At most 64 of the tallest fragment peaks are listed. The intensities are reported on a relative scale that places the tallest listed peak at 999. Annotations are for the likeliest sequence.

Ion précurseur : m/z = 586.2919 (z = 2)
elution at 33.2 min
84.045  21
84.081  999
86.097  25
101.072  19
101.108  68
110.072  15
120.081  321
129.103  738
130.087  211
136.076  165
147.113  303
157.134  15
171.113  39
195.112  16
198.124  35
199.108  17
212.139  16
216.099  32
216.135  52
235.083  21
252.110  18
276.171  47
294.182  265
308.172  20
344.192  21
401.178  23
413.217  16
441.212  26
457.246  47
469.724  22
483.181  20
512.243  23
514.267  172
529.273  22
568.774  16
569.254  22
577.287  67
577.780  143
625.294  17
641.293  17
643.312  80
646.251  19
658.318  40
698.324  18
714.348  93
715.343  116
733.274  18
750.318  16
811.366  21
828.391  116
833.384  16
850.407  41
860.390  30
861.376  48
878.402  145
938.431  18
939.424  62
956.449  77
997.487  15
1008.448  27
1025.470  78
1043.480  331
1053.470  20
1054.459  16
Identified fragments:
| m/z | ion |
|---|---|
| 147.113 | y1+ |
| 294.182 | y2+ |
| 457.246 | y3+ |
| 514.267 | y4+ |
| 643.312 | y5+ |
| 714.348 | y6+ |
| 828.391 | y7+ |
| 956.449 | y8+ |
| 1043.480 | y9+ |
| 216.135 | b2+ |
| 344.192 | b3+ |
| 529.273 | b5+ |
| 658.318 | b6+ |
| 715.343 | b7+ |
| 878.402 | b8+ |
| 1025.470 | b9+ |
| 129.103 | y1-H2O+ |
| 130.087 | y1-NH3+ |
| 276.171 | y2-H2O+ |
| 625.294 | y5-H2O+ |
| 811.366 | y7-NH3+ |
| 938.431 | y8-H2O+ |
| 939.424 | y8-NH3+ |
| 469.724 | y8-H2O++ |
| 198.124 | b2-H2O+ |
| 199.108 | b2-NH3+ |
| 441.212 | b4-NH3+ |
| 512.243 | b5-NH3+ |
| 641.293 | b6-NH3+ |
| 860.390 | b8-H2O+ |
| 861.376 | b8-NH3+ |
| 1008.448 | b9-NH3+ |
| 101.108 | a1+ |
| 850.407 | a8+ |
| 577.287 | precursor-H2O++ |
| 577.780 | precursor-NH3++ |
| 216.099 | internal SQ |
| 401.178 | internal SQNA |
| 84.045 | imm E-H2O |
| 84.081 | imm K-NH3 |
| 101.072 | imm Q |
| 120.081 | imm F |
| 136.076 | imm Y |
Interpretation: KSQNAEGYFK
Posterior probability: 0.99
Alternatives: none
Modifications: none
Error: +2.0 ppm
Cleavages seen: 9 of 9
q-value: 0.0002
Protein match: Uncharacterized protein (PBR_1730, D8DW09)
Protein positions: 468-477
Species: Segatella baroniae
Precursor neutral mass: 1170.569 Da
Order not shown by the fragments: none

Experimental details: In terms of species, the sample is from Segatella baroniae B14. Sample details: strain: B14; material: cells; medium: M2-B. Proteins were subjected to digestion with trypsin. Fragmentation by HCD; spectra measured on Q Exactive HF.